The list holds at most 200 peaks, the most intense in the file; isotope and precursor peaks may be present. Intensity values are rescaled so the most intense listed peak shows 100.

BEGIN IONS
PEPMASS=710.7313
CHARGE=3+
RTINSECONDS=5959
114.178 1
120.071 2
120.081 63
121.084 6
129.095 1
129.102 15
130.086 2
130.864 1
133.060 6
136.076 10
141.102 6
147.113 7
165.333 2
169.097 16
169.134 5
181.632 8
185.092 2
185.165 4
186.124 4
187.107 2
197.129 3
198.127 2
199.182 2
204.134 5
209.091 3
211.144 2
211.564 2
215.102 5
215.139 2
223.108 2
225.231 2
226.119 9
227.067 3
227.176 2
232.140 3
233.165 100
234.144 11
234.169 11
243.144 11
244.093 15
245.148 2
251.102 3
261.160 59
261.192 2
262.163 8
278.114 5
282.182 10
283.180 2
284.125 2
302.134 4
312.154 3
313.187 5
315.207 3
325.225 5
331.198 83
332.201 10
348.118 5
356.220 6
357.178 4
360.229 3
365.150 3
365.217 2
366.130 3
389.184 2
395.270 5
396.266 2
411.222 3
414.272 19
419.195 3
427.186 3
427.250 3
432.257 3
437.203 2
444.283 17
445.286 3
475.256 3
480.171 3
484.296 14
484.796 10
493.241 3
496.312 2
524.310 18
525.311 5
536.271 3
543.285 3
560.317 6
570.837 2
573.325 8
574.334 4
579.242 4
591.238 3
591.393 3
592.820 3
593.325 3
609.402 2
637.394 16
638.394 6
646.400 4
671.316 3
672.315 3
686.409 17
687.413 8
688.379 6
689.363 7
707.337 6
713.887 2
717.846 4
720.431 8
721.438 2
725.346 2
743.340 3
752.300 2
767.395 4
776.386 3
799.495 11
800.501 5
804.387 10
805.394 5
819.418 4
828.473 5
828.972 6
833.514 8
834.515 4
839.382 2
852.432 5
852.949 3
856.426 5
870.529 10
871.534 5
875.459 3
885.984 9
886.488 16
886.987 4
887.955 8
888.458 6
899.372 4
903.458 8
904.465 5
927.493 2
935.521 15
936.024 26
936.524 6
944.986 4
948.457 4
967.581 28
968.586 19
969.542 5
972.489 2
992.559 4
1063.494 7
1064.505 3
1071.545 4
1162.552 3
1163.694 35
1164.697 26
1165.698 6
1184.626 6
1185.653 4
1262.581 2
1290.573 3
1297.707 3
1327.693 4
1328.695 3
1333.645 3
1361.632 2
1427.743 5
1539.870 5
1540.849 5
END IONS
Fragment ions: 120.081 imm. F, 121.084 imm. F isotope, 129.102 y1-H2O, 130.086 y1-NH3, 136.076 imm. Y, 141.102 internal PA-CO, 147.113 y1, 169.097 internal PA, 169.134 internal PV-CO, 185.092 internal PS, 187.107 internal VD-CO, 197.129 internal PV, 199.182 internal IL-CO, 211.144 internal IP, 215.102 internal VD, 223.108 internal SY-CO, 227.176 internal IL, 233.165 a2, 234.144 y2, 234.169 a2 isotope, 243.144 internal NK, 251.102 internal SY, 261.160 b2, 262.163 b2 isotope, 278.114 internal YN, 282.182 internal PAI, 284.125 internal VDS-H2O, 302.134 internal VDS, 313.187 y3-H2O, 325.225 internal KPV, 331.198 y3, 332.201 y3 isotope, 348.118 internal DSY-H2O, 356.220 internal ILE, 360.229 b3, 365.217 internal PVPA, 366.130 internal DSY, 444.283 y4, 445.286 y4 isotope, 475.256 b4, 480.171 internal DSYN, 484.296 y9(2+), 484.796 y9(2+) isotope, 493.241 internal SYNK, 524.310 internal PAILE, 525.311 internal PAILE isotope, 573.325 y5, 637.394 y12-H2O(2+), 646.400 y12(2+), 686.409 y6, 687.413 y6 isotope, 707.337 b6-H2O, 713.887 b13-H2O(2+), 725.346 b6, 799.495 y7, 800.501 y7 isotope, 828.473 y15(2+), 828.972 y15(2+) isotope, 870.529 y8, 871.534 y8 isotope, 885.984 y16(2+), 886.488 y16(2+) isotope, 886.987 y16(2+) 2nd isotope, 935.521 y17(2+), 936.024 y17(2+) isotope, 936.524 y17(2+) 2nd isotope, 967.581 y9, 968.586 y9 isotope, 1539.870 b14-H2O, 1540.849 b14-NH3
Best candidate: FLVDSYNKPVPAILEIPSK (confident, 99%)
Theoretical neutral mass: 2129.1772 Da; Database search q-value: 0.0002; Precursor neutral mass: 2129.172 Da

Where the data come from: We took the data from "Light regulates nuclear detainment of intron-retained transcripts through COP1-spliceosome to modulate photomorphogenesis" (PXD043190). Organism of origin: Arabidopsis thaliana. Immunoprecipitation of tagged DCS proteins, on-bead Lys-C/trypsin digestion, StageTip cleanup; Easy-nLC 1200 with a 35 cm C18 column, 75 min gradient; Orbitrap Eclipse DDA with HCD fragmentation and ion-trap MS2. The protease used was trypsin. Fragment ions were generated by HCD.